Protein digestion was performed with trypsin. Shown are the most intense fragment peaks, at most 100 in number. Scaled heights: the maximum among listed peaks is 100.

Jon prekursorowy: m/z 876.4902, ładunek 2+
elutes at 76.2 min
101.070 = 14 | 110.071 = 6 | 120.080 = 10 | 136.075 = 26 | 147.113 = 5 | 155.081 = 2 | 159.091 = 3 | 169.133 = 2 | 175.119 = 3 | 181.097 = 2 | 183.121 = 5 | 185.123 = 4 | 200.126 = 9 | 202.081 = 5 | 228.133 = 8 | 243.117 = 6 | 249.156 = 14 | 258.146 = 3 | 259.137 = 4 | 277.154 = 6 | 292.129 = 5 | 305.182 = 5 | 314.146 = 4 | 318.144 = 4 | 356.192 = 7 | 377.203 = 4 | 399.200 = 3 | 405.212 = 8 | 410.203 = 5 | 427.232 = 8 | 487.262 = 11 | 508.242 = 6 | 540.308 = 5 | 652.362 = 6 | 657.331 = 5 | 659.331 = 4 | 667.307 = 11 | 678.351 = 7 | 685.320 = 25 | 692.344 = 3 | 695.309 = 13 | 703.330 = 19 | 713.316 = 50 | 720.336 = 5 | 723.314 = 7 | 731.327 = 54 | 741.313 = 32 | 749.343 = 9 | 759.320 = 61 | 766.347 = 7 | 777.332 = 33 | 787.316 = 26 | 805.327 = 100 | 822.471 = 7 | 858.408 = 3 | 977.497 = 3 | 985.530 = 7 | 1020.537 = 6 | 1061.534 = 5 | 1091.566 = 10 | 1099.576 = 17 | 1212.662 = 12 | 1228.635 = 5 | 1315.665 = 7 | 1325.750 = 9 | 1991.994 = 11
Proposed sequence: LNQALINYGLSFLASK (confident, 99%)
Chemical formula: C81H130N20O23
Theoretical neutral mass: 1750.9618 Da
Precursor mass error: +2.3 ppm
Bond coverage: 10 of 15
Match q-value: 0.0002
Neutral mass: 1750.966 Da
Specificity: one end was not made by the enzyme
Peaks accounted for:
| m/z | ion |
|---|---|
| 101.070 | Imm-Q |
| 120.080 | Imm-F |
| 136.075 | Imm-Y |
| 147.113 | y1+ |
| 228.133 | b2+ |
| 305.182 | y3+ |
| 356.192 | b3+ |
| 410.203 | b4-NH3+ |
| 427.232 | b4+ |
| 540.308 | b5+ |
| 652.362 | y6+ |
| 822.471 | y8+ |
| 985.530 | y9+ |
| 1099.576 | y10+ |
| 1212.662 | y11+ |
| 1325.750 | y12+ |